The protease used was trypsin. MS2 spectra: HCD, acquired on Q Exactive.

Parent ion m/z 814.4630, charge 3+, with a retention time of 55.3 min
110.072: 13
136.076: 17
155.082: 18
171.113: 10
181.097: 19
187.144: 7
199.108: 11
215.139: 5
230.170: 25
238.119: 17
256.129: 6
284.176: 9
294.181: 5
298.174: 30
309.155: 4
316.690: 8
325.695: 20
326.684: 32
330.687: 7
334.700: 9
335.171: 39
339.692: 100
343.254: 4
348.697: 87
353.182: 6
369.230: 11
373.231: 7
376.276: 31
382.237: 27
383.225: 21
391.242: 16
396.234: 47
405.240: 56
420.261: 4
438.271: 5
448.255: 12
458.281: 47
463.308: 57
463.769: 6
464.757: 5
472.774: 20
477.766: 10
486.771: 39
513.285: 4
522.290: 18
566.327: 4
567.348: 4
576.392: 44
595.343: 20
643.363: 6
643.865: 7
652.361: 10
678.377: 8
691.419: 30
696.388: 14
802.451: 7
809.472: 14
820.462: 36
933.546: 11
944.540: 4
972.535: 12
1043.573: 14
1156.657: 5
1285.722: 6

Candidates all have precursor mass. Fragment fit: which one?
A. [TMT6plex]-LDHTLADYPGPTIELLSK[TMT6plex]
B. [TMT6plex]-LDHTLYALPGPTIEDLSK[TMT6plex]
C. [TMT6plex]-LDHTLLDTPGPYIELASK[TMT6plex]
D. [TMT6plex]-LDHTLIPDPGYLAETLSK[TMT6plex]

(B)

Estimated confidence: 99%
Fragment ions: 110.072 (immonium H) | 136.076 (immonium Y) | 155.082 (int(PG)) | 171.113 (int(PT-CO)) | 181.097 (int(PT-H2O)) | 187.144 (int(TL-CO)) | 199.108 (int(PT)) | 215.139 (int(TL)) | 230.170 (tag ion) | 238.119 (int(GPT-H2O)) | 256.129 (int(GPT)) | 298.174 (b3++) | 339.692 (b4-H2O++) | 343.254 (b1) | 348.697 (b4++) | 353.182 (int(PGPT)) | 376.276 (y1) | 396.234 (b5-H2O++) | 405.240 (b5++) | 458.281 (b2) | 463.308 (y2) | 477.766 (b6-H2O++) | 486.771 (b6++) | 513.285 (b7-H2O++) | 522.290 (b7++) | 566.327 (y8++) | 567.348 (a3) | 576.392 (y3) | 595.343 (b3) | 643.363 (y10++) | 643.865 (y10++ M+1) | 678.377 (b4-H2O) | 691.419 (y4) | 696.388 (b4) | 802.451 (y5-H2O) | 809.472 (b5) | 820.462 (y5) | 933.546 (y6) | 944.540 (a6) | 972.535 (b6) | 1043.573 (b7) | 1156.657 (b8) | 1285.722 (y10)